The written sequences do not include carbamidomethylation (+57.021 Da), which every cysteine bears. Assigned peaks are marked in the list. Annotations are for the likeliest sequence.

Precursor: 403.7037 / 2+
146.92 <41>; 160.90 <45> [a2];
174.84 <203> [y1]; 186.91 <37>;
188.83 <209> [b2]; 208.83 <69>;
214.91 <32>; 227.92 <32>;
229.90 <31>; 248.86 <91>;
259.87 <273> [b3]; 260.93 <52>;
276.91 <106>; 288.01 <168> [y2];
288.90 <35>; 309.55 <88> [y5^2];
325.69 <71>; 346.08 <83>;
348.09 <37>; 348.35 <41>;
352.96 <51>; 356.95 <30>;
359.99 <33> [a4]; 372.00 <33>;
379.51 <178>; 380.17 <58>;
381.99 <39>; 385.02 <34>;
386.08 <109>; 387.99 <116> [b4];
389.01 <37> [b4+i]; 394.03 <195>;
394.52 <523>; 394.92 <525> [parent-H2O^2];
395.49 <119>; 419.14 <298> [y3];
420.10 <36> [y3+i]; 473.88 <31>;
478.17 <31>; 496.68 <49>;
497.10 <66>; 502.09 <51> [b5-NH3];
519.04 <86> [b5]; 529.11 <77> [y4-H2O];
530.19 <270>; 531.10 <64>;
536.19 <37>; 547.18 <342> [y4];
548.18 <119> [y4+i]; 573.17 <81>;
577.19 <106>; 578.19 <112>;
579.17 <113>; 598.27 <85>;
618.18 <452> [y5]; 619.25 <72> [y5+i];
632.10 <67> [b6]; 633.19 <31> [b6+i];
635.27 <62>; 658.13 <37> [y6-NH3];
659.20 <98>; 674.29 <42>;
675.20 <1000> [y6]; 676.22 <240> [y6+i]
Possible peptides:
1. MGAQMLR - 99%
Calculated mass: 805.3939 Da
Matched intensity: 58%
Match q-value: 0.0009
Neutral mass: 805.393 Da

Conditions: Organism: Rhizobium cf. leguminosarum. Conditions of this sample: material: whole cell lysate; treatment: sulfoquinovose. Proteins were digested with trypsin. Instrument: LTQ Orbitrap Elite, CID. MS2 resolution: low (0.5 m/z tolerance).